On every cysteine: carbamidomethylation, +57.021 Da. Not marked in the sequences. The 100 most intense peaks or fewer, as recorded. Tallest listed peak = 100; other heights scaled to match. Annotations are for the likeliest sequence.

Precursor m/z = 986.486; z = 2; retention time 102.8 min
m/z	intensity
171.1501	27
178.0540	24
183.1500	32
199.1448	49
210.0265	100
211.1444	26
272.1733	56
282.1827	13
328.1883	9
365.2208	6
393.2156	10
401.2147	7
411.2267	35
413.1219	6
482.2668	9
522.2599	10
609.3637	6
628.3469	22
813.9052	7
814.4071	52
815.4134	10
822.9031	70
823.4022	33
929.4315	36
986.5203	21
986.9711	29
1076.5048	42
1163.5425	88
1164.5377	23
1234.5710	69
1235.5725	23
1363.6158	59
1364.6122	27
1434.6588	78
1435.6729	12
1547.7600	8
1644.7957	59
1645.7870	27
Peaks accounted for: 171.1501 [a2+] | 183.1500 [int PL-CO] | 199.1448 [b2+] | 211.1444 [int PL] | 272.1733 [y2+] | 282.1827 [int PLA] | 328.1883 [b3+] | 401.2147 [y3+] | 411.2267 [int EPLA] | 482.2668 [int PLAEA] | 609.3637 [b6+] | 628.3469 [y6+] | 813.9052 [y16-H2O++] | 814.4071 [y8+] | 815.4134 [y8+ M+1] | 822.9031 [y16++] | 823.4022 [y16++ M+1] | 929.4315 [y9+] | 1076.5048 [y10+] | 1163.5425 [y11+] | 1164.5377 [y11+ M+1] | 1234.5710 [y12+] | 1235.5725 [y12+ M+1] | 1363.6158 [y13+] | 1364.6122 [y13+ M+1] | 1434.6588 [y14+] | 1435.6729 [y14+ M+1] | 1547.7600 [y15+] | 1644.7957 [y16+] | 1645.7870 [y16+ M+1]
Interpretation: VVEPLAEASFDGEGGLEPR
Confidence: 99%
Modifications: none
Calculated mass: 1970.9585 Da
Matched intensity: 83%
Backbone bonds with an ion: 13 of 18
Observed mass: 1970.957 Da
Order not shown by the fragments: G12-E13, G14-L16, P18-R19

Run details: Enzyme: trypsin. Analysis was carried out on Q Exactive.